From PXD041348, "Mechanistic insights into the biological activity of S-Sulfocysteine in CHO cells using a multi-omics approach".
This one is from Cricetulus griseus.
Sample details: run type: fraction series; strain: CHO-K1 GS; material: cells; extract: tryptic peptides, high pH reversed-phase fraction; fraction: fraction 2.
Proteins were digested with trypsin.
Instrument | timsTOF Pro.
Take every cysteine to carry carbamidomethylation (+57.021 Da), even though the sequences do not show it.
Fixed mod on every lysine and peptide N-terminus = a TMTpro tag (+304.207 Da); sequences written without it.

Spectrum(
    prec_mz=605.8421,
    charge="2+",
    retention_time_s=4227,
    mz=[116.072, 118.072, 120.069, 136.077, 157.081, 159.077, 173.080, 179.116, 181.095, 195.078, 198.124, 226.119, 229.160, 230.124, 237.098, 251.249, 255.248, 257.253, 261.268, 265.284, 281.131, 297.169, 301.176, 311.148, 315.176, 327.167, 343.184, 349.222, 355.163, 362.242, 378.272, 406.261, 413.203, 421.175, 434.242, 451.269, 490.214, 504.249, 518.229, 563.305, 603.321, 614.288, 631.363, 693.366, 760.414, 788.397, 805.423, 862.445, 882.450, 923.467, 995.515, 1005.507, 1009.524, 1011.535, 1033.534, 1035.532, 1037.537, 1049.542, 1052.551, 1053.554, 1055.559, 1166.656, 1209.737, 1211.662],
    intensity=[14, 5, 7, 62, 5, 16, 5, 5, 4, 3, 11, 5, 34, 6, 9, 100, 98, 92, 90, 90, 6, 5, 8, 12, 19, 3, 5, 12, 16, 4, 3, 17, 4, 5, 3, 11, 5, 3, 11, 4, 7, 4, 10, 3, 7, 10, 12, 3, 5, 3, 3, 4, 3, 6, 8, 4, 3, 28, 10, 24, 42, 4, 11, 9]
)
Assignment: TPQEYLR
Match confidence: 0.90
Modified residues: only the fixed ones
Formula: C48[13C]7H88N12[15N]2O16
Calculated mass: 1209.6678 Da
Precursor mass error: +1.5 ppm
Intensity explained: 13%
Cleavages seen: 4 of 6
Protein: Gem-associated protein 2 (Gemin2, G3HGF8)
Order not shown by the fragments: P2-Q3, L6-R7
Labelled peaks: 136.08 = imm. Y, 378.27 = a1, 406.26 = b1, 434.24 = y3-NH3, 451.27 = y3, 631.36 = b3, 760.41 = b4, 788.40 = y6-NH3, 805.42 = y6, 923.47 = b5